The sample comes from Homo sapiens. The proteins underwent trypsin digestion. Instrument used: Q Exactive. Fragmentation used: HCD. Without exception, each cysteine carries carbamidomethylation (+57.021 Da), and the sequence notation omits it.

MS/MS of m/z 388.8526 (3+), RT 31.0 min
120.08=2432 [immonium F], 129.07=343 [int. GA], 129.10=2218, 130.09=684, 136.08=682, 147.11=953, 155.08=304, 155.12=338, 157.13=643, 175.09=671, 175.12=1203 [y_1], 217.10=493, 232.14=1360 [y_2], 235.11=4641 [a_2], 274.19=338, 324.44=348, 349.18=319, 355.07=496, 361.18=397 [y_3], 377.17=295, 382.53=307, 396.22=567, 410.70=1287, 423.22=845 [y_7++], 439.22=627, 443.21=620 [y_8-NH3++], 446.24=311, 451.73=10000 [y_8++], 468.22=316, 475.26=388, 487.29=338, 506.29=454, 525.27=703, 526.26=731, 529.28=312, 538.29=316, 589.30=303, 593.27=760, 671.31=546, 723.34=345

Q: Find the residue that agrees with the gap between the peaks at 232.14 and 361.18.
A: A residue mass of 129.04, that of glutamate (E), matches the observed gap of 129.04.

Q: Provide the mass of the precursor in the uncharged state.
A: Neutral mass = 3 × (m/z − 1.00728) = 1163.536 Da.

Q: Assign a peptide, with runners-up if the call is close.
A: {"DFGAQREEGR": "near certain"}

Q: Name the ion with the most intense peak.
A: It is y_8++ at m/z 451.73: the last 8 residues (GAQREEGR), charge 2+.

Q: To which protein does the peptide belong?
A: 28S rRNA (cytosine(4447)-C(5))-methyltransferase (NOP2, P46087), residues 252 to 261.

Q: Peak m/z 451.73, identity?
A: m/z 451.73 represents y_8++, namely the last 8 residues (GAQREEGR), charge 2+.